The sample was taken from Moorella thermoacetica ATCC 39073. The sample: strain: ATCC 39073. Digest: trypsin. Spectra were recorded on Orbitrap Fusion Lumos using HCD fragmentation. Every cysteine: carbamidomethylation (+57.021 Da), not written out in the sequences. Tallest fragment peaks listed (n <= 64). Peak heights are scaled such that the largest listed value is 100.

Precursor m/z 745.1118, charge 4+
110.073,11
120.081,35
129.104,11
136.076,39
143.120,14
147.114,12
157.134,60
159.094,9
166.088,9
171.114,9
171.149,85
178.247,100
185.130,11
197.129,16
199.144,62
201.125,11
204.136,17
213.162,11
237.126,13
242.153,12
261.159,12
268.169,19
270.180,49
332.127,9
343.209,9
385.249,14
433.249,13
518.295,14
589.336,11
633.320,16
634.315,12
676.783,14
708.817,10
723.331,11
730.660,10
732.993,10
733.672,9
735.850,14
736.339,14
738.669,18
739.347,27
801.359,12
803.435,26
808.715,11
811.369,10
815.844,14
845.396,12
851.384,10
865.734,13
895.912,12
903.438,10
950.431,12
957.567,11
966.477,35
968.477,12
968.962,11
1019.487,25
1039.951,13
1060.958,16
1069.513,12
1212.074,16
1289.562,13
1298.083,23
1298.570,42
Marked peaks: {"147.114": "y1 +K", "204.136": "y2 +G", "518.295": "y5 +NTV", "633.320": "y6 +D", "803.435": "y8 +GL", "966.477": "y9 +Y", "968.962": "y17++", "1019.487": "y18++ +T", "1212.074": "y23++", "1298.083": "y25++ +GD", "199.144": "b2 +VV", "270.180": "b3 +A", "129.104": "y1-H2O", "1289.562": "y25-NH3++", "171.149": "a2", "242.153": "AIG internal", "120.081": "imm F", "136.076": "imm Y"}
Putative peptide: VVAIGDGGGDVTFTVQENTLYGLDNTVGK with a potassium ion in place of a proton (+37.956 Da); the site is not settled (confidence 40%)
Precursor neutral mass: 2976.418 Da